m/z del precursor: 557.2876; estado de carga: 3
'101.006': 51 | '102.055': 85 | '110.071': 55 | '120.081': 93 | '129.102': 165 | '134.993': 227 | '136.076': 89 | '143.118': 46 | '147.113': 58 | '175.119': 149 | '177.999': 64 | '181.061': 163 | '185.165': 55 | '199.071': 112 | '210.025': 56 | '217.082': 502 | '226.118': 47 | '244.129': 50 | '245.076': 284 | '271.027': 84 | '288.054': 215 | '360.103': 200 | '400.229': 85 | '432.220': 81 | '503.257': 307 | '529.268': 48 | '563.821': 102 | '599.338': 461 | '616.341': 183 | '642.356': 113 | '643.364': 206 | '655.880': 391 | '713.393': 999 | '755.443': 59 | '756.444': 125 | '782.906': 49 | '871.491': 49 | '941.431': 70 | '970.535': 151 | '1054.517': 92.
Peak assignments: y1 +R (175.119), y3 +QE (432.220), y4 +A (503.257), y5 +L (616.341), y9 (970.535), y10²⁺ +R (563.821), y11²⁺ +A (599.338), y12²⁺ +L (655.880), y13²⁺ +D (713.393), b2 +DE (245.076), b3 +D (360.103), b9 (941.431), b10 +L (1054.517), a2 (217.082), imm. E (102.055)
ID: DEDLARPSGLLAQER
Match probability: 99%
Calculated mass: 1668.8431 Da
Protein: Thyroid hormone receptor-associated protein 3 (THRAP3, Q9Y2W1)
Organism: Homo sapiens
Measured neutral mass: 1668.841 Da
Order not fixed by the main ion series: D1-E2, P7-G9, Q13-E14

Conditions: Taxon: Homo sapiens. Conditions of this sample: run type: fraction series; material: ureter tissue; clinical group: healthy; extract: whole tissue protein extract, OFFGel isoelectric focusing prefractionation, tryptic digest; method: Q Exactive, 120 min reversed-phase gradient, DDA; fraction: OFFGel fraction 8. Fragmentation type: HCD.